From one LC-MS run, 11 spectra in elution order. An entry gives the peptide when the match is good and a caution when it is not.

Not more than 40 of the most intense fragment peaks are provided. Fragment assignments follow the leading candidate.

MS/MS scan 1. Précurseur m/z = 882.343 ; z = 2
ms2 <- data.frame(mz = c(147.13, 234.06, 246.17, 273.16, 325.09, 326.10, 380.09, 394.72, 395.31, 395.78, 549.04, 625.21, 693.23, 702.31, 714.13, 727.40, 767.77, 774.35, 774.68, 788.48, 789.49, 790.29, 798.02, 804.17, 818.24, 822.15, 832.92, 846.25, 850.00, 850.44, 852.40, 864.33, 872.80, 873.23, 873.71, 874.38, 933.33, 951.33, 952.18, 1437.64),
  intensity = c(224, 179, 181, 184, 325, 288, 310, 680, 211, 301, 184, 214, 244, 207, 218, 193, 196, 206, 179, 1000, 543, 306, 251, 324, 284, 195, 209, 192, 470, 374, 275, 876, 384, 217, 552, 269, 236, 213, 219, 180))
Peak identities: -
Top candidate: no confident match

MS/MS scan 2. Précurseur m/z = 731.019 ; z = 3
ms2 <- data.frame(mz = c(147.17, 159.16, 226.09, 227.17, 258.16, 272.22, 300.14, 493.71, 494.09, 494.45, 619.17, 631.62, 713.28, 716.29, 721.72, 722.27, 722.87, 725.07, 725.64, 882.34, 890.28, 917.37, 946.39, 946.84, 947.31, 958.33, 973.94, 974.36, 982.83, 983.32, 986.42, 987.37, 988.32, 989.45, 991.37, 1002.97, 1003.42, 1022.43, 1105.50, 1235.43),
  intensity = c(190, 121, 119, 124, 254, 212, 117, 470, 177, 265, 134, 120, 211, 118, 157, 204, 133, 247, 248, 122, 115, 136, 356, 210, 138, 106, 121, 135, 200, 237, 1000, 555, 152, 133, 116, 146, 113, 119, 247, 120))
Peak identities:
986.42: y8
493.71: y8++
619.17: b5
716.29: b6 +P
991.37: b8 +QF
1105.50: b10 +GG
974.36: b8-NH3
722.27: b13-H2O++
987.37: y8 iso1
Top candidate: TIQM[Oxidation]EPQFGGVPC[Carbamidomethyl]PETVQR with an M+1 precursor
Estimated confidence: moderate

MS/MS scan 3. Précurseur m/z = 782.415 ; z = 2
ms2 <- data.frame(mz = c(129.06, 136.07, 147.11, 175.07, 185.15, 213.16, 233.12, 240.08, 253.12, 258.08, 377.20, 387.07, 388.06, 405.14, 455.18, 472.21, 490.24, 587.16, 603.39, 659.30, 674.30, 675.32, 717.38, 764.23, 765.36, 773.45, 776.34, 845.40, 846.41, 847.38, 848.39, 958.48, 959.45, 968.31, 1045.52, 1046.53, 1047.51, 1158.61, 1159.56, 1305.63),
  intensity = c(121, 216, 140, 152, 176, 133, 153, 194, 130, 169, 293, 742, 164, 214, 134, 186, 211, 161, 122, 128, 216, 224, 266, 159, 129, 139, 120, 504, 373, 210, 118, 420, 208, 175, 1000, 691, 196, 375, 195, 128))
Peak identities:
175.07: y1 +R
377.20: y3 +TT
490.24: y4 +L
603.39: y5 +L
717.38: y6 +N
845.40: y7 +Q
958.48: y8 +L
1045.52: y9 +S
1158.61: y10 +I
1305.63: y11 +M[Oxidation]
258.08: b2 +EQ
405.14: b3 +M[Oxidation]
472.21: y4-H2O
240.08: b2-H2O
387.07: b3-H2O
587.16: b5-H2O
959.45: y8 iso1
1046.53: y9 iso1
1159.56: y10 iso1
Top candidate: EQM[Oxidation]ISLQNLLTTR with an M+1 precursor
Estimated confidence: very strong
Bond coverage: 10 of 12

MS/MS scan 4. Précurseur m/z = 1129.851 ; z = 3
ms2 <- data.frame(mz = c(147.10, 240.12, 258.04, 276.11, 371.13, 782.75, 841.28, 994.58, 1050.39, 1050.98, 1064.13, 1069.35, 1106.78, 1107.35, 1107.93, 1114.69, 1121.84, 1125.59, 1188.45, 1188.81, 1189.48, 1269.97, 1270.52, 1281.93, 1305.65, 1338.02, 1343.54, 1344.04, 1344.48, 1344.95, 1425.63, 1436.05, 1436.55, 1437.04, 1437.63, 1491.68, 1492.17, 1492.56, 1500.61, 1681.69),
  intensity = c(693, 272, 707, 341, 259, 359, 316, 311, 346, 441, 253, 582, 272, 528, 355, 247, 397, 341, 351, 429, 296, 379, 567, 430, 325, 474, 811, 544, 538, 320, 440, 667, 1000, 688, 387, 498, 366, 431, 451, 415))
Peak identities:
147.10: y1 +K
1069.35: y9
1681.69: y14
841.28: y14++
1050.39: y18++
1107.35: y19++ +I
1188.81: y20++ +Y
1269.97: y21++ +Y
1343.54: y22++ +F
1436.55: y24++ +GQ
1500.61: y25++ +Q
276.11: b3 +STS
258.04: b3-H2O
371.13: b4-H2O
Top candidate: STSIQGQFYYISDDTPHQSYDDLN[Deamidated]YTLSK
Estimated confidence: moderate
Other possibilities: STSIQGQFYYISDDTPHQ[Deamidated]SYDDLNYTLSK - very weak
The doubt is over which residue is modified.

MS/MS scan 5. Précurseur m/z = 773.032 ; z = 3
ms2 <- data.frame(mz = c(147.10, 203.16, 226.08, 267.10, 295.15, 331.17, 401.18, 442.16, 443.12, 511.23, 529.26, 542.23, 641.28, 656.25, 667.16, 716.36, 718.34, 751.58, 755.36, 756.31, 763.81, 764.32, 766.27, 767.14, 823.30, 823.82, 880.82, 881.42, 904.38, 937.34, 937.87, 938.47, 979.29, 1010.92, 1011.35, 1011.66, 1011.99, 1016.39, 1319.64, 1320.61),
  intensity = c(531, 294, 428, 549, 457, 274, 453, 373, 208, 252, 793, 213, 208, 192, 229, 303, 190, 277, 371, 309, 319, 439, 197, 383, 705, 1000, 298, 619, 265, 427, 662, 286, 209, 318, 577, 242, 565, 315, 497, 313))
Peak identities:
147.10: y1 +K
667.16: y11++
823.82: y14++ +PTD
880.82: y15++ +D
937.87: y16++ +L
1011.35: y17++ +F
295.15: b2 +M[Oxidation]F
442.16: b3 +F
656.25: b11++
267.10: a2
Top candidate: M[Oxidation]FFLDPTDLDVERDEETVK with an M+2 precursor
Estimated confidence: strong
Bond coverage: 7 of 18

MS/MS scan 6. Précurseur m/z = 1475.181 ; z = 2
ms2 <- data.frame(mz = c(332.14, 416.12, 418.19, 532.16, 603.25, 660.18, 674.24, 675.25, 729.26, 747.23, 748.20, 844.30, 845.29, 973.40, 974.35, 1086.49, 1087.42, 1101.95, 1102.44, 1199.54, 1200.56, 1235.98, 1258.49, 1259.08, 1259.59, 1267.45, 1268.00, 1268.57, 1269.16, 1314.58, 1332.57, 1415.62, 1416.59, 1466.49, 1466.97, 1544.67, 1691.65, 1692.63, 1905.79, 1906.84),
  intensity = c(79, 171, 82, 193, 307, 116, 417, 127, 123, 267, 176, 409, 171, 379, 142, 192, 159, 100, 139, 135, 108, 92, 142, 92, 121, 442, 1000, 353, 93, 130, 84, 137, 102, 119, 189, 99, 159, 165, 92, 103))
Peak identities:
418.19: y3 +QDR
532.16: y4 +N
603.25: y5 +A
674.24: y6 +A
973.40: y9 +EGL
1086.49: y10 +L
1199.54: y11 +L
1314.58: y12 +D
1415.62: y13 +T
1544.67: y14 +E
1691.65: y15 +M[Oxidation]
1905.79: y17 +DV
1102.44: y20++ +PAE
1268.00: y23++ +PFS
1332.57: y24++ +E
416.12: b4
660.18: b6 +PF
747.23: b7 +S
1258.49: b12
729.26: b7-H2O
844.30: y8 or b8
675.25: y6 iso1
974.35: y9 iso1
1087.42: y10 iso1
1200.56: y11 iso1
1416.59: y13 iso1
1692.63: y15 iso1
1906.84: y17 iso1
Top candidate: ASQEPFSPAEDVM[Oxidation]ETDLLEGLAANQDR
Estimated confidence: very strong
Bond coverage: 16 of 26

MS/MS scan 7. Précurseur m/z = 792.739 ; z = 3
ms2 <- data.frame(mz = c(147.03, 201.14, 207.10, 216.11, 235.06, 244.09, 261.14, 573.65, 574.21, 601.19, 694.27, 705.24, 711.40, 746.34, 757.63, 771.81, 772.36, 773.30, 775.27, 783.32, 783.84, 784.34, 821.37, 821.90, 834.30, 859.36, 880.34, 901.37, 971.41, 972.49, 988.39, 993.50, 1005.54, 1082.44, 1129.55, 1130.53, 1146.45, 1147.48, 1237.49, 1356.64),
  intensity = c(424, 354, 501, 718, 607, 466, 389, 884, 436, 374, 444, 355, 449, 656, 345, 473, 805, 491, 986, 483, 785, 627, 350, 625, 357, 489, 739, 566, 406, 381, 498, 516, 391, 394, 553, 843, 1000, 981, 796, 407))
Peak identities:
147.03: y1 +K
244.09: y2 +P
746.34: y6
859.36: y7 +L
1146.45: y9 +PW[Trp->Kynurenin]
772.36: y13++
216.11: b2 +SQ
834.30: b7
988.39: b9 +PG
993.50: b17++
971.41: b9-NH3
Top candidate: SQLTEQFPGIEPW[Trp->Kynurenin]LNQIM[Oxidation]PK
Estimated confidence: weak

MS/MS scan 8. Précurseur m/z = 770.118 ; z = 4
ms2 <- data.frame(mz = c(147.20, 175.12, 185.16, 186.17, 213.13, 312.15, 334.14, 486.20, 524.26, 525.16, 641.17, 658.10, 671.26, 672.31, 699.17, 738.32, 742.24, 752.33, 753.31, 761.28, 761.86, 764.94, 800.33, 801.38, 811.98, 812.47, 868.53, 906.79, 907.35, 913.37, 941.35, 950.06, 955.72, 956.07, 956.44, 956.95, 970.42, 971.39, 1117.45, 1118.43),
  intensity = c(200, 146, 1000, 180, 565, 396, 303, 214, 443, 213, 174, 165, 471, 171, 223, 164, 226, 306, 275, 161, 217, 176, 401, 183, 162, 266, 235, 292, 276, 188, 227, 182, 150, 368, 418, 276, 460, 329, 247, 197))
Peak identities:
175.12: y1 +R
312.15: y2 +H
524.26: y4 +PD
671.26: y5 +F
800.33: y6 +E
913.37: y7 +L
970.42: y8 +G
486.20: y8++
1117.45: y9 +F
811.98: y20+++
868.53: y22+++ +AV
906.79: y23+++ +D
956.07: y24+++ +F
213.13: b2 +VL
699.17: b12++
185.16: a2
672.31: y5 iso1
801.38: y6 iso1
971.39: y8 iso1
1118.43: y9 iso1
Top candidate: VLFDAVC[Carbamidomethyl]N[Deamidated]HLNLVEGDYFGLEFPDHR
Estimated confidence: weak
Other possibilities: VLFDAVC[Carbamidomethyl]NHLN[Deamidated]LVEGDYFGLEFPDHR - very weak
The doubt is over which residue is modified.

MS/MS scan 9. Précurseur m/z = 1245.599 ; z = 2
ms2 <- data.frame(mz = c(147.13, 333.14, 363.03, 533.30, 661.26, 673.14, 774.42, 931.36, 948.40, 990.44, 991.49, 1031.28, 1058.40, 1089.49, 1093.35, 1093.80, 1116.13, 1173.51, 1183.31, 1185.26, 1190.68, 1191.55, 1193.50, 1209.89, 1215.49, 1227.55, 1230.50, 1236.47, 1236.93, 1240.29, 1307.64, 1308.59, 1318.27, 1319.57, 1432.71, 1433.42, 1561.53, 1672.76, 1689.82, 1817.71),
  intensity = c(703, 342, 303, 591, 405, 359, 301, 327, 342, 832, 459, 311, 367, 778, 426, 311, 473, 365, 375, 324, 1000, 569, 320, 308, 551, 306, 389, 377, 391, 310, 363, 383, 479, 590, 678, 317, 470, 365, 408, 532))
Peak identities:
333.14: y3 +ASR
533.30: y5 +SL
661.26: y6 +Q
774.42: y7 +L
990.44: y9 +ES
1089.49: y10 +V
1190.68: y11 +T
1319.57: y12 +E
1432.71: y13 +L
1689.82: y15 +QE
1817.71: y16 +Q
363.03: b3 +M[Oxidation]QS
673.14: b5 +FY
1058.40: b8 +QQE
1236.47: parent-H2O++
991.49: y9 iso1
1191.55: y11 iso1
Top candidate: M[Oxidation]QSFYQQELETVESLQSLASR
Estimated confidence: very strong
Bond coverage: 12 of 20

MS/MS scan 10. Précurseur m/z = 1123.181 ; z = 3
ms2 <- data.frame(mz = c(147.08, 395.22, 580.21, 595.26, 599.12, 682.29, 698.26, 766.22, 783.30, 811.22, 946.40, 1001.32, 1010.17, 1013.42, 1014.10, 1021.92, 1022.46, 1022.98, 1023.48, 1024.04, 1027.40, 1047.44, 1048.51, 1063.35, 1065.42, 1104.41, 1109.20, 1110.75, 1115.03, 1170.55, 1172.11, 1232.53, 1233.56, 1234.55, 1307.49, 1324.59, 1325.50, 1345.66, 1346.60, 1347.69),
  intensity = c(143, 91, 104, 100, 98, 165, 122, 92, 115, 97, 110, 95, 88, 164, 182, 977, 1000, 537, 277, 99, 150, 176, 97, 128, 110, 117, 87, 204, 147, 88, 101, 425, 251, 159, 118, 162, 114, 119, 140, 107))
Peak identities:
395.22: y3 +GYR
595.26: y5 +SL
682.29: y6 +S
783.30: y7 +T
946.40: y8 +Y
1047.44: y9 +T
1232.53: y11 +GQ
1345.66: y12 +L
1022.46: y18++
1065.42: y19++ +S
1170.55: y21++ +PL
580.21: b5
766.22: b6 +W
1027.40: b8 +FN
1324.59: b11 +PLS
1307.49: b11-NH3
1013.42: y18-NH3++ or y18-H2O++
1048.51: y9 iso1
1233.56: y11 iso1
1325.50: b11 iso1
Top candidate: C[Carbamidomethyl]SANFWFNPLSPPEDC[Carbamidomethyl]VLGQTYTSSLGYR with an M+1 precursor
Estimated confidence: strong
Bond coverage: 13 of 28

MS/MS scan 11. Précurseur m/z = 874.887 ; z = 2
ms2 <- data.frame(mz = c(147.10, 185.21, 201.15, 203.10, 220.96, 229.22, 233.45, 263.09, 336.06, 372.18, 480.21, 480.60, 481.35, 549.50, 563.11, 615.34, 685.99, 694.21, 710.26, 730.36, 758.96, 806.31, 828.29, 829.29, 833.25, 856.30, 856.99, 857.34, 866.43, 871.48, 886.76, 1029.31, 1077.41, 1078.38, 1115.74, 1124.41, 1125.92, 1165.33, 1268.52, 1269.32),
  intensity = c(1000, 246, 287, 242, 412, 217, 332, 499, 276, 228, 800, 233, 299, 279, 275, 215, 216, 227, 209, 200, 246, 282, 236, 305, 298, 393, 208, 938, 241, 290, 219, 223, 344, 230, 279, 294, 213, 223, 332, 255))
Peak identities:
480.21: y5
1115.74: y10
263.09: b2 +DM[Oxidation]
1268.52: b11
203.10: y3-NH3
615.34: b6-H2O
1269.32: b11 iso1
Top candidate: DM[Oxidation]LLSGSTFNWPYGSG with an M+1 precursor
Estimated confidence: weak

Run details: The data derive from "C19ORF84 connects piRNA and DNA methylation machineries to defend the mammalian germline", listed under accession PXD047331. Species of origin: Mus musculus. The study examines how the piRNA pathway directs DNA methylation of young transposons in the male mouse germline, identifying C19ORF84 as a partner of SPOCD1 that links it to the de novo methylation machinery. Immunoprecipitation-mass spectrometry of tagged germline proteins was used to define interactors; this run is an HA-tagged DNMT3L pull-down. Proteolytic enzyme: trypsin. Data were collected with HCD fragmentation on Orbitrap Fusion Lumos. MS2 resolution: low (0.5 m/z tolerance).